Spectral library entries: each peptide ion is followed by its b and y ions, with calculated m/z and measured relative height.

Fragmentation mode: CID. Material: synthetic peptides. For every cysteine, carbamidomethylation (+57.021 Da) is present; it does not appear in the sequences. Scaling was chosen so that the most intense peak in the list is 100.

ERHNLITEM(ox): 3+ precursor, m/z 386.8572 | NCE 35
166.053,18 [y1]
212.109,1 [b3++]
269.130,1 [b4++]
286.151,1 [b2]
295.096,1 [y2]
325.672,10 [b5++]
382.214,1 [b6++]
396.144,1 [y3]
432.738,9 [b7++]
497.259,100 [b8++]
509.228,1 [y4]
515.261,1 [y8++]
537.253,1 [b4]
622.312,1 [y5]
650.337,1 [b5]
736.355,1 [y6]
763.421,1 [b6]
864.469,1 [b7]

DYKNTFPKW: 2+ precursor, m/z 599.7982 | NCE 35
205.097,13 [y1]
261.121,1 [b4++]
279.098,2 [b2]
289.160,1 [y4++]
333.192,8 [y2]
339.684,1 [y5++]
385.179,1 [b6++]
396.706,2 [y6++]
407.193,3 [b3]
430.245,47 [y3]
433.706,3 [b7++]
460.753,26 [y7++]
497.753,14 [b8++]
521.235,6 [b4]
542.285,100 [y8++]
577.313,30 [y4]
622.283,6 [b5]
678.361,9 [y5]
769.352,47 [b6]
792.404,30 [y6]
866.404,6 [b7]
920.499,11 [y7]
994.499,26 [b8]

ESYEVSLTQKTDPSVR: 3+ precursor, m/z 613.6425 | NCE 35
175.119,1 [y1]
181.113,1 [y3++]
217.082,3 [b2]
229.640,9 [y4++]
274.187,1 [y2]
287.153,2 [y5++]
337.677,1 [y6++]
361.219,3 [y3]
380.145,1 [b3]
401.725,7 [y7++]
458.272,100 [y4]
465.754,7 [y8++]
509.188,4 [b4]
516.278,30 [y9++]
572.820,16 [y10++]
573.299,26 [y5]
583.290,7 [b10++]
608.256,4 [b5]
616.336,1 [y11++]
633.814,2 [b11++]
665.870,71 [y12++]
674.347,14 [y6]
691.328,16 [b12++]
695.288,1 [b6]
730.391,27 [y13++]
783.370,1 [b14++]
802.442,4 [y7]
808.372,3 [b7]
811.923,20 [y14++]
832.904,1 [b15++]
855.439,5 [y15++]
909.420,1 [b8]
930.500,2 [y8]
1031.548,2 [y9]
1037.479,1 [b9]
1165.573,1 [b10]
1231.664,1 [y11]
1381.648,1 [b12]

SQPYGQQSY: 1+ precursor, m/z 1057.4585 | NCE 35
313.151,1 [b3]
397.172,1 [y3]
476.214,1 [b4]
525.230,1 [y4]
533.235,1 [b5]
582.252,2 [y5]
661.294,7 [b6]
745.315,1 [y6]
789.353,7 [b7]
842.368,100 [y7]
876.385,7 [b8]
970.427,1 [y8]

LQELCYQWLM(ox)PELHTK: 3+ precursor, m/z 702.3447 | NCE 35
242.150,6 [b2]
248.160,1 [y2]
314.177,1 [y5++]
362.703,2 [y6++]
371.193,4 [b3]
385.219,2 [y3]
436.221,2 [y7++]
484.277,2 [b4]
492.763,1 [y8++]
498.303,2 [y4]
585.802,4 [y9++]
627.346,1 [y5]
644.307,2 [b5]
649.832,2 [y10++]
724.399,18 [y6]
731.363,3 [y11++]
807.371,3 [b6]
811.379,12 [y12++]
867.921,20 [y13++]
871.434,9 [y7]
929.437,1 [b14++]
932.442,100 [y14++]
935.429,4 [b7]
979.961,1 [b15++]
984.518,3 [y8]
996.471,4 [y15++]
1121.508,4 [b8]
1170.598,2 [y9]
1234.593,1 [b9]
1298.656,1 [y10]
1381.628,1 [b10]
1461.719,1 [y11]
1478.681,1 [b11]
1607.723,1 [b12]
1621.750,1 [y12]
1720.807,1 [b13]

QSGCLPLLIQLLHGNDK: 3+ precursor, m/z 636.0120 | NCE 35
216.098,1 [b2]
217.106,1 [y4++]
262.140,1 [y2]
273.119,7 [b3]
285.635,2 [y5++]
342.177,2 [y6++]
376.183,2 [y3]
398.719,3 [y7++]
433.150,12 [b4]
433.204,12 [y4]
462.749,4 [y8++]
519.291,7 [y9++]
570.263,14 [y5]
575.833,9 [y10++]
643.287,1 [b6]
680.901,100 [y12++]
683.347,12 [y6]
737.416,71 [b13++]
737.443,71 [y13++]
765.927,1 [b14++]
796.431,8 [y7]
817.458,5 [y14++]
822.948,2 [b15++]
845.969,31 [y15++]
869.455,1 [b8]
880.462,8 [b16++]
889.485,6 [y16++]
924.490,8 [y8]
982.539,1 [b9]
1037.574,4 [y9]
1110.598,1 [b10]
1150.658,1 [y10]
1223.682,1 [b11]
1263.742,1 [y11]
1336.766,1 [b12]
1360.795,1 [y12]